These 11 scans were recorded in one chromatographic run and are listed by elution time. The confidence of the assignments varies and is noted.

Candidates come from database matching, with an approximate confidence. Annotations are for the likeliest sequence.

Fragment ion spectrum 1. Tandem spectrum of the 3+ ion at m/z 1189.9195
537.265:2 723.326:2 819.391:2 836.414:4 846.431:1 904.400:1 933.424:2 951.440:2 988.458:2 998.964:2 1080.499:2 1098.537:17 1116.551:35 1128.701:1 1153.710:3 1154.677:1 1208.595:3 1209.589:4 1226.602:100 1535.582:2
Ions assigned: -
Hits: unassigned
Measured neutral mass: 3566.737 Da

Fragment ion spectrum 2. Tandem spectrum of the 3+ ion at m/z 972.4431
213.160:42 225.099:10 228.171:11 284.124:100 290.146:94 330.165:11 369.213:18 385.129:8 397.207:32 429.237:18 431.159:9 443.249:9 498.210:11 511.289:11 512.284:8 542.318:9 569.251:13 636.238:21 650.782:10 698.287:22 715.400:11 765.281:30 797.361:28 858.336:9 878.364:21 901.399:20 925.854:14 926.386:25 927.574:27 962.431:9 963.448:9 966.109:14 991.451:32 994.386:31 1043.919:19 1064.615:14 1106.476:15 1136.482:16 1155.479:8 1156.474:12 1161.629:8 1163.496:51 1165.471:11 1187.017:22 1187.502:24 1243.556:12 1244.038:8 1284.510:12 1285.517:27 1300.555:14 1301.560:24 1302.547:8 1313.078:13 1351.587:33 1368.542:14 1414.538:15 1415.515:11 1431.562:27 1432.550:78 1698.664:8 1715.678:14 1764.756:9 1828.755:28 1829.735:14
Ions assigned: 290.146 (y2 +DR) | 636.238 (y5 +C(cam)AD) | 765.281 (y6 +E) | 878.364 (y7 +L) | 991.451 (y8 +L) | 1106.476 (y9 +D) | 1163.496 (y10 +G) | 1300.555 (y11 +H) | 650.782 (y11²⁺) | 925.854 (y15²⁺) | 994.386 (y16²⁺ +H) | 1043.919 (y17²⁺ +V) | 1187.502 (y19²⁺ +TK(cm)) | 1244.038 (y20²⁺ +L) | 1301.560 (y21²⁺ +D) | 213.160 (b2 +LV) | 429.237 (b4 +TD) | 542.318 (b5 +L) | 330.165 (int. TDL)
Hits:
1. LVTDLTK(cm)VHTEC(cam)C(cam)HGDLLEC(cam)ADDR - 40%
Measured neutral mass: 2914.307 Da

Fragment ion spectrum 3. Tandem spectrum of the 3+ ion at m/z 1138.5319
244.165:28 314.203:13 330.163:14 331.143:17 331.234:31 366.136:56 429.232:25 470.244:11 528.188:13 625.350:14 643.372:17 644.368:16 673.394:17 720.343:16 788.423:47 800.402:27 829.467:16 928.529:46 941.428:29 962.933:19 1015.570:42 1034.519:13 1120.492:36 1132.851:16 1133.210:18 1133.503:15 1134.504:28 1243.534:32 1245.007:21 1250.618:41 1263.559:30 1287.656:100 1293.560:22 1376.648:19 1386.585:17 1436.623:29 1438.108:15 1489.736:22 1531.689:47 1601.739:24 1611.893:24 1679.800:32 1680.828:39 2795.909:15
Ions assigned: 331.234 (y3 +LAK) | 673.394 (y6 +RAD) | 788.423 (y7 +D) | 1134.504 (y10 +C(cam)AD) | 1263.559 (y11 +E) | 1376.648 (y12 +L) | 1489.736 (y13 +L) | 1243.534 (y21²⁺) | 1436.623 (y24²⁺ +TK(cm)V) | 314.203 (b3 +LVT) | 429.232 (b4 +D) | 643.372 (b6 +LT) | 829.467 (b7 +K(cm)) | 928.529 (b8 +V) | 962.933 (b16²⁺) | 625.350 (b6-H2O) | 1132.851 (precursor-NH3³⁺) | 330.163 (int. TDL) | 528.188 (int. HTEC(cam))
Hits:
1. LVTDLTK(cm)VHTEC(cam)C(cam)HGDLLEC(cam)ADDRADLAK - 40%
Measured neutral mass: 3412.574 Da

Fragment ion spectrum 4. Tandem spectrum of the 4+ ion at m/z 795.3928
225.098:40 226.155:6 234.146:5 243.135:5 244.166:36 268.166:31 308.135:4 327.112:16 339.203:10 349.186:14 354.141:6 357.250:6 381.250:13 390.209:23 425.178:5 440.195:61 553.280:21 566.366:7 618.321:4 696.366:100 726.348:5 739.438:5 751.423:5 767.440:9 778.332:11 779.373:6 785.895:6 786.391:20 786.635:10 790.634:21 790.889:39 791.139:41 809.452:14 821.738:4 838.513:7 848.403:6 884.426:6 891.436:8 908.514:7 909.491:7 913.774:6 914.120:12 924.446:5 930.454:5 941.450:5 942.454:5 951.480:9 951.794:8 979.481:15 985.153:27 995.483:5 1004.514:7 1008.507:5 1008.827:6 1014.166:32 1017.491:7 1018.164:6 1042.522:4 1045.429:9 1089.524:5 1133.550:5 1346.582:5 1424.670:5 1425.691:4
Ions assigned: 390.209 (y3 +NTR) | 618.321 (y5 +LD) | 891.436 (y7 +LC(cam)) | 1004.514 (y8 +L) | 1133.550 (y9 +E) | 1424.670 (y11 +QY) | 848.403 (y13²⁺ +RD) | 941.450 (y15²⁺ +AD) | 914.120 (y22³⁺) | 951.794 (y23³⁺ +I) | 225.098 (b2 +HS) | 942.454 (b8) | 930.454 (b23³⁺) | 1017.491 (y16-H2O²⁺) | 308.135 (b3-H2O) | 924.446 (b8-H2O) | 995.483 (b9-H2O) | 790.889 (precursor-H2O⁴⁺) | 791.139 (precursor-NH3⁴⁺)
Hits:
1. HSTIFENLANK(me3)ADRDQYELLC(cam)LDNTR - 35%
Measured neutral mass: 3177.542 Da

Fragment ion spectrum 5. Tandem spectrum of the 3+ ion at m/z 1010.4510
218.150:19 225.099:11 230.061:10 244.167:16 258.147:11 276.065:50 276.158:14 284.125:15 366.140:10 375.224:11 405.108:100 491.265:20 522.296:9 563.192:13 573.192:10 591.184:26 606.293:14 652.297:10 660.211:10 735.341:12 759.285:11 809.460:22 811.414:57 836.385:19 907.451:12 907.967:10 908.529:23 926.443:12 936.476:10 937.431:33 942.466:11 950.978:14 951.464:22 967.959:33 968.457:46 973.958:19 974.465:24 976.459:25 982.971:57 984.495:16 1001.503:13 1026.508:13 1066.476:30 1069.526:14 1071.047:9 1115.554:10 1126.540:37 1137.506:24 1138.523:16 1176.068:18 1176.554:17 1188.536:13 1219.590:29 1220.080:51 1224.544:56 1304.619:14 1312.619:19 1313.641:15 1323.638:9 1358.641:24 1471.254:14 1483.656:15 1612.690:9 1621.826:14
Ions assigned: 218.150 (y2 +AK) | 491.265 (y4 +C(cam)I) | 606.293 (y5 +D) | 735.341 (y6 +E) | 836.385 (y7 +T) | 937.431 (y8 +T) | 1066.476 (y9 +E) | 1137.506 (y10 +A) | 1224.544 (y11 +S) | 1483.656 (y13 +C(cam)V) | 1612.690 (y14 +E) | 1026.508 (y18²⁺) | 1220.080 (y22²⁺) | 276.065 (b2 +C(cam)D) | 405.108 (b3 +E) | 591.184 (b4 +W) | 967.959 (y17-H2O²⁺) | 968.457 (y17-NH3²⁺) | 660.211 (b5-H2O) | 759.285 (b6-H2O) | 563.192 (a4) | 258.147 (int. VSA)
Hits:
1. C(cam)DEWSVNSVGK(me3)IEC(cam)VSAETTEDC(cam)IAK - 85%
Modified residues: carbamidomethylation on C1, trimethylation on K11, carbamidomethylation on C14 and carbamidomethylation on C23
Intensity explained: 45%
Bonds covered: 15 of 25
Measured neutral mass: 3028.331 Da

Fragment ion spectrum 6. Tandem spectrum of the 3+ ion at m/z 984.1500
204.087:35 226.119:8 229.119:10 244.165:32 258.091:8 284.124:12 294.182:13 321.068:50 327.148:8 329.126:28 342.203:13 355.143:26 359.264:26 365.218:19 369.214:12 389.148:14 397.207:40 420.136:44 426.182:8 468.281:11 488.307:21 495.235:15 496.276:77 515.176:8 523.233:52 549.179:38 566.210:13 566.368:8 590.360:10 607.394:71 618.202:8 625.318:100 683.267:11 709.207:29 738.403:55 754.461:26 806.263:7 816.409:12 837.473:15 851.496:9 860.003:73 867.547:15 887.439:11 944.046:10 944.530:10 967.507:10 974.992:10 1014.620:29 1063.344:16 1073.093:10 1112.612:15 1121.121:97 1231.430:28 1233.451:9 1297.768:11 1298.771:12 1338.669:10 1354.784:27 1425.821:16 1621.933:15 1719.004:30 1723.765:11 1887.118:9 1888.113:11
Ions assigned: -
Hits: no peptide assigned
Measured neutral mass: 2949.428 Da

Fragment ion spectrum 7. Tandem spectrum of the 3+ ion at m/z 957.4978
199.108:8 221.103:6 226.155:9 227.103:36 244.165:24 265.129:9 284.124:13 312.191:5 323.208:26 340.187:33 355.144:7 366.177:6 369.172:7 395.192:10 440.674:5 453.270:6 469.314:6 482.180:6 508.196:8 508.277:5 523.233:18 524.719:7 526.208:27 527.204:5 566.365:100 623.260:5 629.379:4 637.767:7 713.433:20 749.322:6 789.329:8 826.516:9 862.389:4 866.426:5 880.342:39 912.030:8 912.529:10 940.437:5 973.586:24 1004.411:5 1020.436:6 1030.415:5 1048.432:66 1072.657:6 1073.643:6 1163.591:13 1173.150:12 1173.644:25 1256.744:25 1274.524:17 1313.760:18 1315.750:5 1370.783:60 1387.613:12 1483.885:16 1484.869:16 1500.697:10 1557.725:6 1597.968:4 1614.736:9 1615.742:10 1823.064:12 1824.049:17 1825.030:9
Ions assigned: 244.165 (y2 +PK) | 469.314 (y4 +PK) | 566.365 (y5 +P) | 713.433 (y6 +F) | 826.516 (y7 +L) | 973.586 (y8 +F) | 1072.657 (y9 +V) | 1256.744 (y11 +PS) | 1313.760 (y12 +G) | 1370.783 (y13 +G) | 1823.064 (y17) | 912.030 (y17²⁺) | 1173.150 (y22²⁺) | 265.129 (b2 +(+26)-TH) | 366.177 (b3 +T) | 526.208 (b4 +C(cam)) | 623.260 (b5 +P) | 880.342 (b7 +PC(cam)) | 440.674 (b7²⁺) | 1048.432 (b9 +PA) | 524.719 (b9²⁺) | 1274.524 (b11 +PE) | 637.767 (b11²⁺) | 1387.613 (b12 +L) | 1500.697 (b13 +L) | 1557.725 (b14 +G) | 1614.736 (b15 +G) | 226.155 (y2-H2O) | 508.196 (b4-H2O) | 1030.415 (b9-H2O) | 940.437 (b18-H2O²⁺) | 1020.436 (a9) | 199.108 (int. PE-CO) | 227.103 (int. PE) | 323.208 (int. PPK) | 340.187 (int. PEL) | 355.144 (int. C(cam)PP) | 395.192 (int. PAPE) | 453.270 (int. PELL) | 508.277 (int. PAPEL) | 523.233 (int. PPC(cam)PA) | 912.529 (y17²⁺ M+1) | 1173.644 (y22²⁺ M+1) | 1615.742 (b15 M+1)
Hits:
1. (+26)-THTC(cam)PPC(cam)PAPELLGGPSVFLFPPKPK - 80%
Measured neutral mass: 2869.472 Da

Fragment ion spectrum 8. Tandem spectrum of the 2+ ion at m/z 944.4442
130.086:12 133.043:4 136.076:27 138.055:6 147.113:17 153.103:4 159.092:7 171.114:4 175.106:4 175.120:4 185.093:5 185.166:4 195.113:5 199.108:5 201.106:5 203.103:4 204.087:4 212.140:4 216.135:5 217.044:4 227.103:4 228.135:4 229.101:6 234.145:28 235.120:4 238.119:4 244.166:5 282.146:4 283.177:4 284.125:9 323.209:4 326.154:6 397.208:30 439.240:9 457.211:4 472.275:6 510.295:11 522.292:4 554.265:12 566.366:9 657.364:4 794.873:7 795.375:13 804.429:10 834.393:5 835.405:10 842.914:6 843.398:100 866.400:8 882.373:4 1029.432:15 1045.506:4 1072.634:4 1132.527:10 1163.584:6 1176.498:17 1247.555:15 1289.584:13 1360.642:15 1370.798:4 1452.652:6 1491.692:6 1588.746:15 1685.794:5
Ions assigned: 147.113 (y1 +K) | 234.145 (y2 +S) | 510.295 (y4 +LY) | 657.364 (y5 +F) | 804.429 (y6 +F) | 1132.527 (y10) | 1247.555 (y11 +D) | 1360.642 (y12 +L) | 1588.746 (y14 +PM) | 794.873 (y14²⁺) | 1685.794 (y15 +P) | 843.398 (y15²⁺) | 203.103 (b2 +TT) | 397.208 (b4 +PP) | 1491.692 (b14) | 130.086 (y1-NH3) | 216.135 (y2-H2O) | 1045.506 (y9-H2O) | 834.393 (y15-H2O²⁺) | 185.093 (b2-H2O) | 282.146 (b3-H2O) | 175.106 (a2) | 171.114 (int. TP-CO) | 195.113 (int. PP) | 199.108 (int. TP) | 201.106 (int. PM-CO) | 229.101 (int. PM) | 326.154 (int. PPM) | 439.240 (int. PPML) | 457.211 (int. PMLD) | 554.265 (int. PPMLD) | 136.076 (Imm-Y) | 795.375 (y14²⁺ M+1)
Hits:
1. TTPPMLDS(-h2o)DGSFFLYSK - 65%
2. TTPPMLDSD(-h2o)GSFFLYSK - 10%
3. TTPPMLD(-h2o)SDGSFFLYSK - 10%
4. TTPPMLDSDGS(-h2o)FFLYSK - 5%
Measured neutral mass: 1886.874 Da

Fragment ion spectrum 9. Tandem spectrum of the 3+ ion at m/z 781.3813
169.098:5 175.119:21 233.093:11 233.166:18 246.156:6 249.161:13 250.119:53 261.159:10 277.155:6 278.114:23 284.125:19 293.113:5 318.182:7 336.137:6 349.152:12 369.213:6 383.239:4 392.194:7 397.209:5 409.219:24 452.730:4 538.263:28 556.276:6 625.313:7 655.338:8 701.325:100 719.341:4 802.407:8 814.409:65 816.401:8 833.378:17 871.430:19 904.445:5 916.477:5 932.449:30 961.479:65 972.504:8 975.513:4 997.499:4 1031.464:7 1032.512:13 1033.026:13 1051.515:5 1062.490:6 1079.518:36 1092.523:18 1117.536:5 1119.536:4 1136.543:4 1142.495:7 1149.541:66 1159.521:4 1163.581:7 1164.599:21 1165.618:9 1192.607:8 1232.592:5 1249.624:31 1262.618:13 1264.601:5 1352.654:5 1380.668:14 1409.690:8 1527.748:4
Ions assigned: 175.119 (y1 +R) | 246.156 (y2 +A) | 409.219 (y3 +Y) | 538.263 (y4 +E) | 701.325 (y5 +Y) | 814.409 (y6 +L) | 961.479 (y7 +F) | 1092.523 (y8 +M) | 1149.541 (y9 +G) | 1262.618 (y10 +L) | 1409.690 (y11 +F) | 997.499 (y16²⁺) | 278.114 (b2 +NY) | 349.152 (b3 +A) | 719.341 (b6 +EAK(ac)) | 392.194 (y3-NH3) | 1062.490 (b9-H2O) | 1232.592 (b11-H2O) | 250.119 (a2) | 233.166 (int. FL-CO) | 249.161 (int. LY-CO) | 261.159 (int. FL) | 277.155 (int. LY) | 293.113 (int. YE) | 318.182 (int. FLG) | 336.137 (int. GMF)
Hits:
1. NYAEAK(ac)DVFLGMFLYEYAR - 90%
Modified residues: acetylation on K6
Intensity explained: 61%
Bonds covered: 14 of 18
Measured neutral mass: 2341.122 Da

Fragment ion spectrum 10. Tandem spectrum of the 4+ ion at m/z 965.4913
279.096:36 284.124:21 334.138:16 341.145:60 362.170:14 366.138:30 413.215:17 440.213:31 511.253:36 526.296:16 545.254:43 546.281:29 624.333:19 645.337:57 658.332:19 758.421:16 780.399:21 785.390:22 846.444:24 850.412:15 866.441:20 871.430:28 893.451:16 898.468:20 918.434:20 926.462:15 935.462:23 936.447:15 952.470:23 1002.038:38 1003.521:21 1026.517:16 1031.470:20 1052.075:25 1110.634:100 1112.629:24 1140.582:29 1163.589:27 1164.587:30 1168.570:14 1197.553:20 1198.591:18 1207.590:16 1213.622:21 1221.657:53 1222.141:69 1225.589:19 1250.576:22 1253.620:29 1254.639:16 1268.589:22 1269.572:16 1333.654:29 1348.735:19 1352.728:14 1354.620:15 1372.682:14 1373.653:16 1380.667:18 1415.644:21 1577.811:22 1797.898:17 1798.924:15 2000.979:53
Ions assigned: 645.337 (y5) | 758.421 (y6 +I) | 1110.634 (y10) | 1348.735 (y12 +TH) | 1577.811 (y14 +ND) | 1002.038 (y18²⁺) | 1221.657 (y22²⁺) | 1373.653 (b26²⁺) | 780.399 (y14-H2O²⁺) | 1164.587 (y21-NH3²⁺) | 1250.576 (b13-NH3) | 918.434 (b18-H2O²⁺) | 334.138 (int. FDA) | 341.145 (int. PDQ) | 362.170 (int. VFD) | 440.213 (int. PDQV) | 511.253 (int. PDQVA) | 624.333 (int. PDQVAI)
Hits:
1. FGSTRGAGTVFDAFPDQVAIQLNDTHPALAIPELMR isolated at M+3 - 30%
2. FGSTRGAGTVFDAFPDQ(deam)VAIQLNDTHPALAIPELMR isolated at M+2 - 25%
3. FGSTRGAGTVFDAFPDQVAIQLN(deam)DTHPALAIPELMR isolated at M+2 - 5%
Measured neutral mass: 3857.936 Da (M+3 peak)

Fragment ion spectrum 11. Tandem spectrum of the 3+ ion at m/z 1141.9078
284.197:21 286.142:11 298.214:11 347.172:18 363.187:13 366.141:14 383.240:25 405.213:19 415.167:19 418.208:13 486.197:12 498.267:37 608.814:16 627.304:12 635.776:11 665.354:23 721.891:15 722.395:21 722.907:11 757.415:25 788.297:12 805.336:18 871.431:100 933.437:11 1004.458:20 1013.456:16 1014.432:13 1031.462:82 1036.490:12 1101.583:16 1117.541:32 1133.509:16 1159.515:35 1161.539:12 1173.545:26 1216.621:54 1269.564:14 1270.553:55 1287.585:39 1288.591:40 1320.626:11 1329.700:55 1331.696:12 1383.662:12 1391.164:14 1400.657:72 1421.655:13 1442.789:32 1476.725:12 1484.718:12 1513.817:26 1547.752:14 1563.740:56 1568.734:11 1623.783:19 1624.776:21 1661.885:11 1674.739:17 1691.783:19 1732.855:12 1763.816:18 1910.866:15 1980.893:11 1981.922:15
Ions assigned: 383.240 (y3 +HVK) | 498.267 (y4 +D) | 627.304 (y5 +E) | 871.431 (y7 +PF) | 1031.462 (y8 +C(cam)) | 1159.515 (y9 +Q) | 1287.585 (y10 +Q) | 1400.657 (y11 +L) | 1563.740 (y12 +Y) | 1691.783 (y13 +Q) | 1980.893 (y16 +AFA) | 286.142 (b3 +DLG) | 805.336 (b7) | 933.437 (b8 +K) | 1004.458 (b9 +A) | 1117.541 (b10 +L) | 1216.621 (b11 +V) | 608.814 (b11²⁺) | 1329.700 (b12 +L) | 665.354 (b12²⁺) | 1442.789 (b13 +I) | 721.891 (b13²⁺) | 1513.817 (b14 +A) | 757.415 (b14²⁺) | 1013.456 (y8-H2O) | 1014.432 (y8-NH3) | 1269.564 (y10-H2O) | 1270.553 (y10-NH3) | 635.776 (y10-NH3²⁺) | 1383.662 (y11-NH3) | 1674.739 (y13-NH3) | 788.297 (b7-NH3) | 284.197 (int. ALV) | 298.214 (int. LIA) | 347.172 (int. FAQ) | 405.213 (int. QYL) | 418.208 (int. AFAQ) | 722.395 (b13²⁺ M+1) | 1288.591 (y10 M+1)
Hits:
1. DLGEENFKALVLIAFAQYLQQC(cam)PFEDHVK isolated at M+1 - 75%
2. DLGEENFKALVLIAFAQ(deam)YLQQC(cam)PFEDHVK - 10%
Measured neutral mass: 3422.702 Da (M+1 peak)

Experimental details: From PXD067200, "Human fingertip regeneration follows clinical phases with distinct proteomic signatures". The sample was taken from Homo sapiens. Sample conditions: material: wound fluid; clinical group: fingertip amputation wound; treatment: silicone finger cap. The sample was digested using trypsin. Spectrometer: Q Exactive HF.